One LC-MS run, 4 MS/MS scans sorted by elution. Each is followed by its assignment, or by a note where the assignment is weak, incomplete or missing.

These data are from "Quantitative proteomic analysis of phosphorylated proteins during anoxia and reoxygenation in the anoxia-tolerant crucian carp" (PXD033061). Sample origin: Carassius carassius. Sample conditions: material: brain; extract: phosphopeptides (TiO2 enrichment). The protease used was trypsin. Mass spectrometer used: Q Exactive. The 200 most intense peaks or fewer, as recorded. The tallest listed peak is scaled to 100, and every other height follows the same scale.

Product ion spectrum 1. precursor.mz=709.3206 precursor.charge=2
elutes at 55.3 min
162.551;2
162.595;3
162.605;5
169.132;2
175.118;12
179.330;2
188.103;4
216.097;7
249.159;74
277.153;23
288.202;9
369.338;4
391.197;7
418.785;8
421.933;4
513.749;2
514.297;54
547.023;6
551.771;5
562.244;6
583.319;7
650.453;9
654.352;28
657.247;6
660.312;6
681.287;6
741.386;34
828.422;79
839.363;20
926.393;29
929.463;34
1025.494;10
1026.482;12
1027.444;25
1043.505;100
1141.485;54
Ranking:
- YLNTSSAS[+79.9663]PELR	0.99
Ion assignments: 175.118 y1, 288.202 y2, 514.297 y4, 839.363 y7, 926.393 y8, 1027.444 y9, 1141.485 y10, 277.153 b2, 391.197 b3, 583.319 y5-H3PO4, 654.352 y6-H3PO4, 741.386 y7-H3PO4, 828.422 y8-H3PO4, 929.463 y9-H3PO4, 1043.505 y10-H3PO4, 562.244 b5-NH3, 249.159 a2, 188.103 NT-CO internal, 216.097 NT internal

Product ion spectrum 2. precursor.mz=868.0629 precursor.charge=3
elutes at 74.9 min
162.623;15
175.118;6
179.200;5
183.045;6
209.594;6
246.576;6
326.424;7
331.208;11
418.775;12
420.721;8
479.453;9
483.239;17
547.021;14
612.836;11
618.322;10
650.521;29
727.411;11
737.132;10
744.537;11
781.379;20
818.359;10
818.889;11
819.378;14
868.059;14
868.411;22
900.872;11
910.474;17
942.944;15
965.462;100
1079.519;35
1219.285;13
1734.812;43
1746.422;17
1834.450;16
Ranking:
- SIRQEINS[+79.9663]PTSTENPSSFTDGVR	0.80
- none of these	0.20
Ion assignments: 175.118 y1, 331.208 y3, 781.379 y7, 965.462 y9, 483.239 y9++, 1079.519 y10, 727.411 b6, 819.378 b14++, 910.474 b8-H3PO4, 818.889 b15-H3PO4++, 868.059 precursor+++

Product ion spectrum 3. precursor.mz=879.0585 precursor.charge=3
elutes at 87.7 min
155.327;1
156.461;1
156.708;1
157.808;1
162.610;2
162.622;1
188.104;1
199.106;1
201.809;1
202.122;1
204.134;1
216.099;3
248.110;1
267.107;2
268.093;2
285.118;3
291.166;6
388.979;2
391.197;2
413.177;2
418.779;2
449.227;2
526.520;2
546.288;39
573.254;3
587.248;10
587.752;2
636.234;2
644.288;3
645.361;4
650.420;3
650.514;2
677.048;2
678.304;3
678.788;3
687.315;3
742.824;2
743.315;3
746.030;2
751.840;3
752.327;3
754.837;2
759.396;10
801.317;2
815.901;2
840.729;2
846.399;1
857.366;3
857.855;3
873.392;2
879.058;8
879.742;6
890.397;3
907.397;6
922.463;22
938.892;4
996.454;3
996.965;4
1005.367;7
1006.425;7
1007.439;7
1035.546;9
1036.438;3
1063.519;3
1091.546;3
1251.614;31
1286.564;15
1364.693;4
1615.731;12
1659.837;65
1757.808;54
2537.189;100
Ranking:
- SQS[+79.9663]QHELDEHLSELYNVPSASGK	0.85
- S[+79.9663]QSQHELDEHLSELYNVPSASGK	0.15
These differ only in where the modification sits.
Ion assignments for the leading candidate: 204.134 y2, 291.166 y3, 449.227 y5, 546.288 y6, 645.361 y7, 759.396 y8, 922.463 y9, 1035.546 y10, 1251.614 y12, 1364.693 y13, 815.901 y15++, 216.099 b2, 1005.367 b8, 636.234 b10++, 857.366 b14++, 938.892 b15++, 285.118 b3-H3PO4, 413.177 b4-H3PO4, 907.397 b8-H3PO4, 1036.438 b9-H3PO4, 587.248 b10-H3PO4++, 1286.564 b11-H3PO4, 687.315 b12-H3PO4++, 751.840 b13-H3PO4++, 1615.731 b14-H3PO4, 996.454 b17-H3PO4++, 188.104 a2, 846.399 precursor-H3PO4+++, 873.392 precursor-NH3+++, 879.058 precursor+++, 267.107 HE internal, 391.197 LYN internal, 587.752 b10-H3PO4++ 13C

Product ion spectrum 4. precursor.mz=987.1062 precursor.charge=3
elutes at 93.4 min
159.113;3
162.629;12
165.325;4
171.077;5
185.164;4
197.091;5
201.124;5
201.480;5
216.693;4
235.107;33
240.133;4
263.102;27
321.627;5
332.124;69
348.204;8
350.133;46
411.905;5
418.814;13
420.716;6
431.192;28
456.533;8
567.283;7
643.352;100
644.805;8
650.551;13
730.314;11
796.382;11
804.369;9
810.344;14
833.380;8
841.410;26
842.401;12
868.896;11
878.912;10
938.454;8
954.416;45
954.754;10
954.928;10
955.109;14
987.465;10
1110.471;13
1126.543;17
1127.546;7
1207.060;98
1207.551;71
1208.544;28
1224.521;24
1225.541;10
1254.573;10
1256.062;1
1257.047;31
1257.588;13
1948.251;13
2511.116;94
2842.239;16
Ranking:
- DFSVPLHPMHETSEGAGDLES[+79.9663]PGNTVR	0.90
Ion assignments: 643.352 y6, 810.344 y7, 1224.521 y11, 2511.116 y23, 1256.062 y23++, 263.102 b2, 350.133 b3, 804.369 b14++, 954.416 b18++, 841.410 y8-H3PO4, 1126.543 y11-H3PO4, 1207.060 y23-H3PO4++, 332.124 b3-H2O, 431.192 b4-H2O, 235.107 a2, 201.124 TV internal, 348.204 PLH internal, 1127.546 y11-H3PO4 13C, 1207.551 y23-H3PO4++ 13C